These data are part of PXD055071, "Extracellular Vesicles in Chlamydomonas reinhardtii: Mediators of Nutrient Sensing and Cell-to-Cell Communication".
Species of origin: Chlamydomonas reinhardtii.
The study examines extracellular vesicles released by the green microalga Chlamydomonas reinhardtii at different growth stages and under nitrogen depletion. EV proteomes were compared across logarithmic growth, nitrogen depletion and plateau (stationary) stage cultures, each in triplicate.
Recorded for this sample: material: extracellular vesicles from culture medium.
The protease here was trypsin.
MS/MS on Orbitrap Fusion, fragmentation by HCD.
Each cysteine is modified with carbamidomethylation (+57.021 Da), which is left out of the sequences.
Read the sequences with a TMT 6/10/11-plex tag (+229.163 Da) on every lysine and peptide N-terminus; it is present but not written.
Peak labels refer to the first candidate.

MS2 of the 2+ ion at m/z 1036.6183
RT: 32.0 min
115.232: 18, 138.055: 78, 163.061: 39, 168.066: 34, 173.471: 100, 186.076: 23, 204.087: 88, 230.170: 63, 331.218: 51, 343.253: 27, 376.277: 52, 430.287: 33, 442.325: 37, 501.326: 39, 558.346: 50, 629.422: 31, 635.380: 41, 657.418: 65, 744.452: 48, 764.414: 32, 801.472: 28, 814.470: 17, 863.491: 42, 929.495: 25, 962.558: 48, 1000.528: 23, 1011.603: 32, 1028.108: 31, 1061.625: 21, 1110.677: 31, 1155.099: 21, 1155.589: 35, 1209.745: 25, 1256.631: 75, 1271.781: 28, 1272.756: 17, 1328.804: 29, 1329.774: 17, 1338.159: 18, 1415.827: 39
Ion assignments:
376.277	y1 +K
635.380	y3 +CV
764.414	y4 +E
863.491	y5 +V
962.558	y6 +V
1061.625	y7 +V
1271.781	y9 +PL
1328.804	y10 +G
1415.827	y11 +S
331.218	b1 +T
430.287	b2 +V
501.326	b3 +A
558.346	b4 +G
657.418	b5 +V
744.452	b6 +S
801.472	b7 +G
1011.603	b9 +PL
1110.677	b10 +V
1209.745	b11 +V
629.422	a5
1028.108	precursor-17^2+
230.170	whole tag
Rank 1: TVAGVSGPLVVVECVK
P(correct): 0.99
Next best: none found
Explained intensity: 55%
From protein: Vacuolar proton pump subunit B (CHLRE_02g076350v5, A8IA45)
Organism: Chlamydomonas reinhardtii